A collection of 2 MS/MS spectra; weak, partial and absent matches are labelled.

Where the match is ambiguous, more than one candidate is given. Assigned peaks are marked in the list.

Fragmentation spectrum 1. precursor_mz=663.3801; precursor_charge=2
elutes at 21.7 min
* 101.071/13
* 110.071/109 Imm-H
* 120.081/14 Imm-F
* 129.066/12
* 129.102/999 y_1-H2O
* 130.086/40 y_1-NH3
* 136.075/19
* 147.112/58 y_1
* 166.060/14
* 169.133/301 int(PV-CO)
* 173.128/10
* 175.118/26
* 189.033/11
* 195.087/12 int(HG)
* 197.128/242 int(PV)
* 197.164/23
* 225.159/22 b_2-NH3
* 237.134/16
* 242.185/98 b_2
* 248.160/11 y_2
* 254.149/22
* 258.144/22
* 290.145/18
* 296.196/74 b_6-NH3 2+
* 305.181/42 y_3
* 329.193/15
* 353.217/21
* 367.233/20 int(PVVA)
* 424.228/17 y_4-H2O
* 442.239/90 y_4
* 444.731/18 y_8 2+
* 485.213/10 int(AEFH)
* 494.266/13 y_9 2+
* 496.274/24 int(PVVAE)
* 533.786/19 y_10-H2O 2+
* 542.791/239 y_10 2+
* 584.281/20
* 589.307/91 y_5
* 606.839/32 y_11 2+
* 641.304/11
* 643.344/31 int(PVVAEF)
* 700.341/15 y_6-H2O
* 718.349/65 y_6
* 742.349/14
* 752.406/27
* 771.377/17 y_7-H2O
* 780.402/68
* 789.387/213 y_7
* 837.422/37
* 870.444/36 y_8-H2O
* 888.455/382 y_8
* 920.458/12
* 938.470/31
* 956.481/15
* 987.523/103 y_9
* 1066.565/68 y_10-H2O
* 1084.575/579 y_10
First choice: LKPVVAEFHGTK
Probability correct: 99%
Monoisotopic mass: 1324.7503 Da
Precursor error: -3.5 ppm
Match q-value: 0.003

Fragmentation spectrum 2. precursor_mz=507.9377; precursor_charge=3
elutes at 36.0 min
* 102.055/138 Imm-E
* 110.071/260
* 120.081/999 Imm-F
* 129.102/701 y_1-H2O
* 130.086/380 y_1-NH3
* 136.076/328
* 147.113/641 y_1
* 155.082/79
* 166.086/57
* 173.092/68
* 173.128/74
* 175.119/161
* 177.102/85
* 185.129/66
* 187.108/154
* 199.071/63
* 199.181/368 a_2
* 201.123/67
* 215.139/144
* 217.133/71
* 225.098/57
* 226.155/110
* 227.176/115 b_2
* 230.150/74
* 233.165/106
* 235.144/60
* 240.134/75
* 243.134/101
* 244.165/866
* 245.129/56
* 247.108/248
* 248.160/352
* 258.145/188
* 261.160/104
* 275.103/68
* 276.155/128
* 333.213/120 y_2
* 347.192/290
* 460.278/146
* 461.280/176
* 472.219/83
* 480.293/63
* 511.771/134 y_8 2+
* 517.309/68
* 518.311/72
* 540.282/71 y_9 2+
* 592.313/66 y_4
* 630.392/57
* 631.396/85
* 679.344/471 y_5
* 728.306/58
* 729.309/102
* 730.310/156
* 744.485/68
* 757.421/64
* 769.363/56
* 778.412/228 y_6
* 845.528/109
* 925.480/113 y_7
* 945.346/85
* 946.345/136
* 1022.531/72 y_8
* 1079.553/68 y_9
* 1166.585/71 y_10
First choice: ILESGPFVSC[Carbamidomethyl]VK[Carboxymethyl]K
Probability correct: 75%

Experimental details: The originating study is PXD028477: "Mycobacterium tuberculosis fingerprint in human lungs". The study covers Homo sapiens and Mycobacterium tuberculosis H37Rv. The sample: material: exhaled breath condensate; extract: total protein, trypsin digest. Peptides were produced with trypsin as the protease. For these measurements the instrument was Q Exactive HF-X.